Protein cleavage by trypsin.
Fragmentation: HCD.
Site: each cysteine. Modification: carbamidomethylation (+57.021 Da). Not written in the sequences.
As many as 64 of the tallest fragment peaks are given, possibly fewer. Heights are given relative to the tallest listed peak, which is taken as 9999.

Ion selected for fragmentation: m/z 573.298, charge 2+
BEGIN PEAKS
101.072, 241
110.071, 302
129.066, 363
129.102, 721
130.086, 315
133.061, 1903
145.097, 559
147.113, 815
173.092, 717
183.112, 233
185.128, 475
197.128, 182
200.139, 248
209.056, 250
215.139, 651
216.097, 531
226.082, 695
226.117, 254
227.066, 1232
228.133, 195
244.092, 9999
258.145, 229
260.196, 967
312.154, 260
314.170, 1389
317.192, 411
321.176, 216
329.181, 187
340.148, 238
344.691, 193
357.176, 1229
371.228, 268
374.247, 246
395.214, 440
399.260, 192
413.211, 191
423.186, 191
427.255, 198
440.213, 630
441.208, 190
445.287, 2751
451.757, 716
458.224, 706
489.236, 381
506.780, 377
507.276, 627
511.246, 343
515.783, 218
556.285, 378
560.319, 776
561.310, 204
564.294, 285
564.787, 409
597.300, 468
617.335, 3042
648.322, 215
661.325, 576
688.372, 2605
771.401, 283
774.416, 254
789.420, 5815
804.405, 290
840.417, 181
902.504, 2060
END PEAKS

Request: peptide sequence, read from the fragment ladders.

Taking the precursor at m/z 573.298 with its charge of 2+, we get a neutral mass of 1144.581 Da.

We read the y series from the C-terminus, starting from water plus a proton (19.018):
y1 147.113: +128.095 = K
y3 374.247: +227.134 = a gap that may be A + R, or L/I + N, or Q + V (this step gives no order)
y4 445.287: +71.040 = A
y5 560.319: +115.032 = maybe D
y6 617.335: +57.016 = G
y7 688.372: +71.037 = A
y8 789.420: +101.048 = T
y9 902.504: +113.084 = L/I
MH+ exceeds the last y ion by 243.08, corresponding to a gap that may be D + Q, or E + N, or G + W (this step gives no order)

b series, reading in from the N-terminus, initial value a proton (1.007):
b2 244.092: +243.085 = a gap that may be D + Q, or E + N, or G + W (this step gives no order)
b3 357.176: +113.084 = L/I
b4 458.224: +101.048 = T

Partial sequence: <243.085>LTAG<115.032>A<227.134>K. Any L could be I.

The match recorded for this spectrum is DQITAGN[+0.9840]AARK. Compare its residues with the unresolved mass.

243.085 = DQ (calculated 243.086)
115.032 = N[+0.9840] (calculated 115.027)
227.134 = AR (calculated 227.138)
Its calculated mass is 1144.584 Da, and the precursor gives 1144.581.

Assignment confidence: confident
Interpreted peaks: 244.092 b2; 789.420 y8; 617.335 y6; 445.287 y4; 688.372 y7; 902.504 y9; 227.066 b2-NH3; 357.176 b3; 147.113 y1; 560.319 y5; 129.102 y1-H2O; 173.092 internal TA; 451.757 y9^2; 458.224 b4; 226.082 b2-H2O; 215.139 internal IT; 440.213 b4-H2O; 507.276 y10-NH3^2; 145.097 internal TA-CO; 216.097 a2; 395.214 y8^2; 564.787 parent-NH3^2; 506.780 y10-H2O^2; 129.066 internal AG; 511.246 b5-H2O; 130.086 y1-NH3; 564.294 parent-H2O^2; 374.247 y3; 101.072 imm(Q); 340.148 b3-NH3; 515.783 y10^2; 344.691 y7^2; 329.181 a3; 197.128 internal IT-H2O